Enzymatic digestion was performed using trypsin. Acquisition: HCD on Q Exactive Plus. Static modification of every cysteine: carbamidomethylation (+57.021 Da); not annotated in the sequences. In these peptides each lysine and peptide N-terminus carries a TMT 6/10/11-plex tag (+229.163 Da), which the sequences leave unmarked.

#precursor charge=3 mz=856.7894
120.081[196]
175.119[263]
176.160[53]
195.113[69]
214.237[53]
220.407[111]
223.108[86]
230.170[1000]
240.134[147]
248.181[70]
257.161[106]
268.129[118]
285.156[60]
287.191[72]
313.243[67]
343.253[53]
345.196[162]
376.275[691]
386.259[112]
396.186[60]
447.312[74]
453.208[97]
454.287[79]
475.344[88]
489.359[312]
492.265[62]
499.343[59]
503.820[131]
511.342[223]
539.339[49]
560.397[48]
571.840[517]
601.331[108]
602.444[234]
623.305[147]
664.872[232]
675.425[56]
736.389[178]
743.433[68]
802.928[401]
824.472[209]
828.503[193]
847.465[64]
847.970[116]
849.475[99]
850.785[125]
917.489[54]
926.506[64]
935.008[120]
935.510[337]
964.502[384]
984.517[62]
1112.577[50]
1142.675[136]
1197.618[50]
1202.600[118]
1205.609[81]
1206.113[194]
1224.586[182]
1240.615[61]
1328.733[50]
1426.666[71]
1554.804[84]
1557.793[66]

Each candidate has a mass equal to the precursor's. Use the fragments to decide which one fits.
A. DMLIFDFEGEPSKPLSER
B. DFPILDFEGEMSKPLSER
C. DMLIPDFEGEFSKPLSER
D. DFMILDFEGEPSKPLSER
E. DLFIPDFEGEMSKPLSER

Answer: D

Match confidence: near certain, 99%
Identified fragments: imm. F 120.08, y1 175.12, cleaved tag 230.17, b1 345.20, b2 492.27, y8++ 571.84, y5 601.33, b3 623.31, y10++ 664.87, b4 736.39, y12++ 802.93, b5 849.48, parent-H2O+++ 850.79, b6 964.50, b13++ 984.52, y17++ 1112.58, y8 1142.68, b17++ 1197.62, b8 1240.62, y10 1328.73, b10 1426.67